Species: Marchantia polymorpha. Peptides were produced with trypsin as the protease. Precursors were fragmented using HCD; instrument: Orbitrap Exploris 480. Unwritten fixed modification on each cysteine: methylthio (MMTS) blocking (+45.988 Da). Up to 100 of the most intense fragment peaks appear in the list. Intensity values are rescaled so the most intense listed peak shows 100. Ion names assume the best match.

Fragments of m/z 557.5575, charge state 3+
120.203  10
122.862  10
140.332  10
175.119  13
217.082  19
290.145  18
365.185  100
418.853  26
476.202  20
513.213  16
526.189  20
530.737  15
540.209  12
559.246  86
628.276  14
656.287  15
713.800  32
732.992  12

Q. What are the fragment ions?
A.
y1 +R	175.119
y2 +D	290.145
y6++	365.185
y9++ +SED	530.737
y10++ +G	559.246
y12++ +GH	656.287
y13++ +D	713.800
y13+++	476.202
a2	217.082

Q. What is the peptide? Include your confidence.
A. DEDGHGSEDGRPEDR
Probability: 99%